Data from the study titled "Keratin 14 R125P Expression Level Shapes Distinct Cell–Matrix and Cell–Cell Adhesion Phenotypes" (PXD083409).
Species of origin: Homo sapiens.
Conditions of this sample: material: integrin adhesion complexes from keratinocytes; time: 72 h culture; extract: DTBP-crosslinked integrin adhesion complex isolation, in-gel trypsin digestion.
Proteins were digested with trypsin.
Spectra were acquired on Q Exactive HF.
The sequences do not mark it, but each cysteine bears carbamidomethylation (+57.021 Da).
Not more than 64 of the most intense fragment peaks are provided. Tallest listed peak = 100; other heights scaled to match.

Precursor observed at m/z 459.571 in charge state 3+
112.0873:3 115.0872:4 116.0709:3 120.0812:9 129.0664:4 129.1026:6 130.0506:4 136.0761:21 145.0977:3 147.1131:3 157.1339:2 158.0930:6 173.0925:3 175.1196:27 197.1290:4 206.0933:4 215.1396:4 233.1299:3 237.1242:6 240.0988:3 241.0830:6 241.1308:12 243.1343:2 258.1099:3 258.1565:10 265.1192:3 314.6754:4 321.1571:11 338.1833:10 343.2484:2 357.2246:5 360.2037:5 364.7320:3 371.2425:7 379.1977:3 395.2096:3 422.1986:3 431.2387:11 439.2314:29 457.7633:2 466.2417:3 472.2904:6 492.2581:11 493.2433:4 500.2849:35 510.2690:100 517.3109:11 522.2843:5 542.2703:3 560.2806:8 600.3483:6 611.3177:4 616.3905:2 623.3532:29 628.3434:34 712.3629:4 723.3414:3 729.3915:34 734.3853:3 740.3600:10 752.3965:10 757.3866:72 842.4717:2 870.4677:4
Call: EKWLPYEAGQR [0.90]
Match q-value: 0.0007
Source protein: Desmoplakin (DSP, P15924)
Protein positions: 2715-2725
Taxon: Homo sapiens
Neutral mass: 1375.691 Da
Stretches of unproven order: E1-P5, G9-Q10
Marked peaks: 112.0873 -> imm R-NH3, 136.0761 -> imm Y, 158.0930 -> y1-NH3, 175.1196 -> y1, 360.2037 -> y3, 431.2387 -> y4, 542.2703 -> y5-H2O, 560.2806 -> y5, 723.3414 -> y6